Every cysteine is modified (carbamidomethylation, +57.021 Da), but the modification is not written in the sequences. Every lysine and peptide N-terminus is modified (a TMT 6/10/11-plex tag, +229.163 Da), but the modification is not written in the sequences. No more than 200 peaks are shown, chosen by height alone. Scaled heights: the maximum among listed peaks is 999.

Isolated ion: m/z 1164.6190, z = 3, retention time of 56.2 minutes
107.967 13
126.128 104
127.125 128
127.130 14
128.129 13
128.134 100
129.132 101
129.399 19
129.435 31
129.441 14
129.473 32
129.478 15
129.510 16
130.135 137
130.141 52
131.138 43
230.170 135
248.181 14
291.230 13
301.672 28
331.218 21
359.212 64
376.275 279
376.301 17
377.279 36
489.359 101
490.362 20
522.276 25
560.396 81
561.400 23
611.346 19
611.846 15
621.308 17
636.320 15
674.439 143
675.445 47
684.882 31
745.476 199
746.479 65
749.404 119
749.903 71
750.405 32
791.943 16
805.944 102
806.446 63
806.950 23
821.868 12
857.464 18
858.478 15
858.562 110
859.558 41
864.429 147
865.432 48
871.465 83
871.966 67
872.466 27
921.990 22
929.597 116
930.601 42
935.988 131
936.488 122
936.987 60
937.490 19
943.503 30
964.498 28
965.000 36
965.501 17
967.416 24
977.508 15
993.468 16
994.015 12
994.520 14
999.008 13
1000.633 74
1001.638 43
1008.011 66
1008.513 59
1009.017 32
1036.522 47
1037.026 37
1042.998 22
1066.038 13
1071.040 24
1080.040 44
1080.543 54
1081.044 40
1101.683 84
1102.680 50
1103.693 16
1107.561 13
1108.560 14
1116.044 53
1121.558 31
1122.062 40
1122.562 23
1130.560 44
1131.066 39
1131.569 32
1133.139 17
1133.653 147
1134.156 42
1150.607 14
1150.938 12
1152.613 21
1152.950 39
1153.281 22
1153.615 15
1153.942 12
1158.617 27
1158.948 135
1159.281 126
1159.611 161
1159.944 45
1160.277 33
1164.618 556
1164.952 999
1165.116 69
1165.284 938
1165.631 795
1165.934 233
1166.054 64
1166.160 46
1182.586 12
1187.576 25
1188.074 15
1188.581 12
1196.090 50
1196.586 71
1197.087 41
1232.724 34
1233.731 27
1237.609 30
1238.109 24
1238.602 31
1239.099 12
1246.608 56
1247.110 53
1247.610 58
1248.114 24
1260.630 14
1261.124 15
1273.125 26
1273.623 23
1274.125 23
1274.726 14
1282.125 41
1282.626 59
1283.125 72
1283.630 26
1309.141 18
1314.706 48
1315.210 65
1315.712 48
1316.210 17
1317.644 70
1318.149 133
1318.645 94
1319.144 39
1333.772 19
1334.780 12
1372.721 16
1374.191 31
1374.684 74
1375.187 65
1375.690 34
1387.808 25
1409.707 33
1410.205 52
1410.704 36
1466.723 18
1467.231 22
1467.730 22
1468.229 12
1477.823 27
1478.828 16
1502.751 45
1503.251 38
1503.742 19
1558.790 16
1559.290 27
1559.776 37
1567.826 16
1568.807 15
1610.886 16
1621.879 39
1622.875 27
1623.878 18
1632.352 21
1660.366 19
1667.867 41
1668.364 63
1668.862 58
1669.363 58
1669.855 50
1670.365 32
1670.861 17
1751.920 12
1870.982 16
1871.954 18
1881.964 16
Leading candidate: EYNLDKFELMEGSGSTMTAALANAIK 99%
Formula: C145[13C]12H254N33[15N]3O48S2; Theoretical neutral mass: 3490.8296 Da; Precursor mass error: +1.6 ppm; Share of listed intensity explained: 77%; Bonds covered: 24 of 25; Measured neutral mass: 3490.835 Da
Ions assigned: 126.128 [reporter] | 127.125 [reporter] | 127.130 [reporter] | 128.129 [reporter] | 128.134 [reporter] | 129.132 [reporter] | 130.135 [reporter] | 130.141 [reporter] | 131.138 [reporter] | 230.170 [tag ion] | 331.218 [a1] | 359.212 [b1] | 376.275 [y1] | 377.279 [y1 13C] | 489.359 [y2] | 490.362 [y2 13C] | 522.276 [b2] | 560.396 [y3] | 561.400 [y3 13C] | 611.346 [b6 2+] | 611.846 [b6 2+ 13C] | 636.320 [b3] | 674.439 [y4] | 675.445 [y4 13C] | 684.882 [b7 2+] | 745.476 [y5] | 746.479 [y5 13C] | 749.404 [b4] | 750.405 [b4 13C] | 805.944 [b9 2+] | 806.446 [b9 2+ 13C] | 806.950 [b9 2+ 13C2] | 858.562 [y6] | 859.558 [y6 13C] | 864.429 [b5] | 865.432 [b5 13C] | 871.465 [b10 2+] | 871.966 [b10 2+ 13C] | 872.466 [b10 2+ 13C2] | 929.597 [y7] | 930.601 [y7 13C] | 935.988 [b11 2+] | 936.488 [b11 2+ 13C] | 936.987 [b11 2+ 13C2] | 937.490 [b11 2+ 13C3] | 964.498 [b12 2+] | 965.000 [b12 2+ 13C] | 965.501 [b12 2+ 13C2] | 999.008 [b13-H2O 2+] | 1000.633 [y8] | 1001.638 [y8 13C] | 1008.011 [b13 2+] | 1008.513 [b13 2+ 13C] | 1009.017 [b13 2+ 13C2] | 1036.522 [b14 2+] | 1037.026 [b14 2+ 13C] | 1071.040 [b15-H2O 2+] | 1080.040 [b15 2+] | 1080.543 [b15 2+ 13C] | 1081.044 [b15 2+ 13C2] | 1101.683 [y9] | 1102.680 [y9 13C] | 1103.693 [y9 13C2] | 1121.558 [b16-H2O 2+] | 1122.062 [b16-H2O 2+ 13C] | 1122.562 [b16-H2O 2+ 13C2] | 1130.560 [b16 2+] | 1131.066 [b16 2+ 13C] | 1131.569 [b16 2+ 13C2] | 1158.617 [p-H2O 3+] | 1158.948 [p-NH3 3+] | 1159.281 [p-NH3 3+ 13C] | 1159.611 [p-NH3 3+ 13C2] | 1159.944 [p-NH3 3+ 13C3] | 1164.618 [p 3+] | 1164.952 [p 3+ 13C] | 1165.284 [p 3+ 13C2] | 1187.576 [b17-NH3 2+] | 1188.074 [b17-NH3 2+ 13C] | 1188.581 [b17-NH3 2+ 13C2] | 1196.090 [b17 2+] | 1196.586 [b17 2+ 13C] | 1197.087 [b17 2+ 13C2] | 1232.724 [y10] | 1233.731 [y10 13C] | 1237.609 [b18-H2O 2+] | 1238.109 [b18-H2O 2+ 13C] | 1238.602 [b18-H2O 2+ 13C2] | 1239.099 [b18-H2O 2+ 13C3] | 1246.608 [b18 2+] | 1247.110 [b18 2+ 13C] | 1247.610 [b18 2+ 13C2] | 1248.114 [b18 2+ 13C3] | 1273.125 [b19-H2O 2+] | 1273.623 [b19-H2O 2+ 13C] | 1274.125 [b19-H2O 2+ 13C2] | 1282.125 [b19 2+] | 1282.626 [b19 2+ 13C] | 1283.125 [b19 2+ 13C2] | 1283.630 [b19 2+ 13C3] | 1309.141 [b20-NH3 2+] | 1314.706 [y21 2+] | 1315.210 [y21 2+ 13C] | 1315.712 [y21 2+ 13C2] | 1316.210 [y21 2+ 13C3] | 1317.644 [b20 2+] | 1318.149 [b20 2+ 13C] | 1318.645 [b20 2+ 13C2] | 1319.144 [b20 2+ 13C3] | 1333.772 [y11] | 1334.780 [y11 13C] | 1374.191 [b21 2+] | 1374.684 [b21 2+ 13C] | 1375.187 [b21 2+ 13C2] | 1375.690 [b21 2+ 13C3] | 1409.707 [b22 2+] | 1410.205 [b22 2+ 13C] | 1410.704 [b22 2+ 13C2] | 1466.723 [b23 2+] | 1467.231 [b23 2+ 13C] | 1467.730 [b23 2+ 13C2] | 1468.229 [b23 2+ 13C3] | 1477.823 [y13] | 1478.828 [y13 13C] | 1558.790 [b25 2+] | 1559.290 [b25 2+ 13C] | 1610.886 [b9] | 1621.879 [y15] | 1622.875 [y15 13C] | 1623.878 [y15 13C2] | 1881.964 [y17]

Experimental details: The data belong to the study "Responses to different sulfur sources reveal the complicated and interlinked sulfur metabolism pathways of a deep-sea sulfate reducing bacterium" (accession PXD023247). The sample originates from Oceanidesulfovibrio marinus. Recorded for this sample: run type: fraction series; strain: CS1; material: cells. The digesting enzyme was trypsin. Peptides were fragmented with HCD and the spectra were recorded on Q Exactive Plus.